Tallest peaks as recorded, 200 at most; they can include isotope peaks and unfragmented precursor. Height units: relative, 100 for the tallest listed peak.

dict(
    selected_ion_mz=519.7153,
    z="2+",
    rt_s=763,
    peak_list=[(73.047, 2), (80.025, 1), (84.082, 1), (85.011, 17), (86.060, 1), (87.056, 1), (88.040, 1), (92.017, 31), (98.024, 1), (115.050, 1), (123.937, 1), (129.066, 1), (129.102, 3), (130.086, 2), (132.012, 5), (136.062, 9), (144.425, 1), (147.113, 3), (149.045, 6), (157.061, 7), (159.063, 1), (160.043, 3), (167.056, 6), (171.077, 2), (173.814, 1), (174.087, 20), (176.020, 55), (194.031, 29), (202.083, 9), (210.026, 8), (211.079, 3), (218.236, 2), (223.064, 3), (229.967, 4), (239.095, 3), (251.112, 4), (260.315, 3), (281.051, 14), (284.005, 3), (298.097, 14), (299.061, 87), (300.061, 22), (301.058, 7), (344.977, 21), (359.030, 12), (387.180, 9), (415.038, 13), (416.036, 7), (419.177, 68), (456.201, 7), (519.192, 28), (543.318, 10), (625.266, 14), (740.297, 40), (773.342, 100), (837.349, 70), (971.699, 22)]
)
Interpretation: NSPDMEAM(ox)K - weak / NSPDM(ox)EAMK - weak
The fragments leave the site open.
Neutral mass: 1037.416 Da
Interpreted peaks (top candidate):
y7+ 837.349
y7++ 419.177
y6+ 740.297
a2+ 174.087
y5+ 625.266
b2+ 202.083
y7-CH4SO++ 387.180
y1-H2O+ 129.102
y1+ 147.113
y1-NH3+ 130.086
a1+ 87.056
immonium D 88.040
immonium K-NH3 84.082

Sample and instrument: Proteolysis was carried out with trypsin. The mass spectrometer used for acquisition was Q Exactive.